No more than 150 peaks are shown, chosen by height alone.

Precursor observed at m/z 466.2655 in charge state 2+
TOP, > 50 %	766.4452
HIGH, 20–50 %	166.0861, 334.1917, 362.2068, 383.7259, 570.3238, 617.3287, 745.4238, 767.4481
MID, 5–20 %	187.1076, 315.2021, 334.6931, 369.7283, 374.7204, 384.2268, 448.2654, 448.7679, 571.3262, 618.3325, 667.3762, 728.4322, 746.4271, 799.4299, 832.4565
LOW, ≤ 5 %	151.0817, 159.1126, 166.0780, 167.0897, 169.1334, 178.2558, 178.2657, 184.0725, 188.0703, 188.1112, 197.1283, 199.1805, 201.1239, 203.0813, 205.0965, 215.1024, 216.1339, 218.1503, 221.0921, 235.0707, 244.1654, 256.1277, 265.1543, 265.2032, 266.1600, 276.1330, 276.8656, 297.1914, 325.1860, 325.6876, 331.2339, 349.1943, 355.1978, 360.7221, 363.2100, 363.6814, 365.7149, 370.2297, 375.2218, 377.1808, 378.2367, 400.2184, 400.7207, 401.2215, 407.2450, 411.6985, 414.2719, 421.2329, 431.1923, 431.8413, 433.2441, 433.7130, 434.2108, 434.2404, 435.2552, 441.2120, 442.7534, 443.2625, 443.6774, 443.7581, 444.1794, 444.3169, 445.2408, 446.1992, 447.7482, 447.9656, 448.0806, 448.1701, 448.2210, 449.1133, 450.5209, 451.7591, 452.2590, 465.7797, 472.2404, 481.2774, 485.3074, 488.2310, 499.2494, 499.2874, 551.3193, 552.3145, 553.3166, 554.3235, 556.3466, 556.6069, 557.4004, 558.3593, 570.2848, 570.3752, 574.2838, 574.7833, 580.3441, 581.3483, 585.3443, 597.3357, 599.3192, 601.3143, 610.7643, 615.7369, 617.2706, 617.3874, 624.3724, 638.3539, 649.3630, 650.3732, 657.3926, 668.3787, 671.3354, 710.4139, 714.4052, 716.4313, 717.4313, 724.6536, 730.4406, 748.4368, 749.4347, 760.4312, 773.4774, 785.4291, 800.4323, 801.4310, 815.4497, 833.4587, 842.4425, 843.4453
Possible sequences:
#1 VSKPSAPVF, high, 99%
Calculated mass: 930.5175 Da; Precursor error: -1.1 ppm; Intensity explained: 75%; Observed mass: 930.516 Da; Stretches of unproven order: P4-S5
Annotated peaks: 159.1126 = a2+, 166.0861 = y1+, 167.0897 = y1+ isotope, 169.1334 = PV-CO internal, 187.1076 = b2+, 188.1112 = b2+ isotope, 197.1283 = PV internal, 216.1339 = SK internal, 256.1277 = PSA internal, 265.1543 = y2+, 266.1600 = y2+ isotope, 297.1914 = b3-H2O+, 315.2021 = b3+, 325.1860 = b7-H2O++, 325.6876 = b7-H2O++ isotope, 334.1917 = b7++, 334.6931 = b7++ isotope, 355.1978 = SAPV internal, 362.2068 = y3+, 363.2100 = y3+ isotope, 374.7204 = b8-H2O++, 375.2218 = b8-H2O++ isotope, 383.7259 = b8++, 384.2268 = KPSA internal, 400.2184 = SKPS internal, 401.2215 = SKPS internal isotope, 433.2441 = y4+, 481.2774 = b5-H2O+, 499.2874 = b5+, 552.3145 = b6-H2O+, 553.3166 = b6-H2O+ isotope, 570.3238 = b6+, 571.3262 = b6+ isotope, 599.3192 = y6-H2O+, 617.3287 = y6+, 618.3325 = y6+ isotope, 649.3630 = b7-H2O+, 667.3762 = b7+, 668.3787 = b7+ isotope, 745.4238 = y7+, 746.4271 = y7+ isotope, 748.4368 = b8-H2O+, 749.4347 = b8-H2O+ isotope, 766.4452 = b8+, 767.4481 = b8+ isotope, 832.4565 = y8+, 833.4587 = y8+ isotope
Probable co-eluting peptide: GTSELLLAK [z=2] - 218.1503 = y2+, 331.2339 = y3+, 444.3169 = y4+, 488.2310 = b5+, 557.4004 = y5+, 601.3143 = b6+, 714.4052 = b7+, 773.4774 = y7+

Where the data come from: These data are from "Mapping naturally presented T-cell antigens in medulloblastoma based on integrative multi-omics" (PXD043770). Sample: Homo sapiens. Digestion protocol: none (no protease). MS instrument: Orbitrap Fusion Lumos | fragmentation: CID.